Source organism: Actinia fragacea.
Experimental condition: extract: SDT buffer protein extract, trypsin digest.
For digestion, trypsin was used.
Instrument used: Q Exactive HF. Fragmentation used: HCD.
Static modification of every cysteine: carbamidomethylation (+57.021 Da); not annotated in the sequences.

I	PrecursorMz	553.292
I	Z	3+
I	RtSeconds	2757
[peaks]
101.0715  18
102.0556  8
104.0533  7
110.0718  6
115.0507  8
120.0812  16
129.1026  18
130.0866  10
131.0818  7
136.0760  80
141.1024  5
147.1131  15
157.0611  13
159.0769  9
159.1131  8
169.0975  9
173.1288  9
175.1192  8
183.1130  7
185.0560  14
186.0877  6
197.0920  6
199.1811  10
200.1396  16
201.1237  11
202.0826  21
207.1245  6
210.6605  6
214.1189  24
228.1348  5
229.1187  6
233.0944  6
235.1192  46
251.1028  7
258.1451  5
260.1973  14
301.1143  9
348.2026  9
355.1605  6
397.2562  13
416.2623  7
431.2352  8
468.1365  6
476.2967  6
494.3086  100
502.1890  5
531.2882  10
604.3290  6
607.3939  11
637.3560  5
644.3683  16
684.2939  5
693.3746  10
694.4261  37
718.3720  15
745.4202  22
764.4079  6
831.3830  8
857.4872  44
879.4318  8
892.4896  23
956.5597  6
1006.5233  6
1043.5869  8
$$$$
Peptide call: SNQGDLSVYSIPHLK (firm, 99%)
Bond coverage: 11 of 14 | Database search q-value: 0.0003 | Protein match: Lethal(2) giant larvae protein homolog 1-like isoform X1 (LOC116296285, A0A6P8I5D4) | Position in protein: 854-868 | Measured neutral mass: 1656.854 Da
Annotation:
mz,ion
101.0715,imm. Q
110.0718,imm. H
129.1026,y_1-H2O
130.0866,y_1-NH3
136.0760,imm. Y
147.1131,y_1
173.1288,LS-CO internal
183.1130,LS-H2O internal
185.0560,b_2-NH3
186.0877,QG internal
201.1237,LS internal
202.0826,b_2
207.1245,PH-CO internal
229.1187,DL internal
233.0944,YS-H2O internal
235.1192,PH internal
251.1028,YS internal
260.1973,y_2
301.1143,QGD internal
348.2026,IPH internal
397.2562,y_3
476.2967,y_4-H2O
494.3086,y_4
502.1890,b_5
607.3939,y_5
684.2939,b_7-H2O
694.4261,y_6
857.4872,y_7
956.5597,y_8
1043.5869,y_9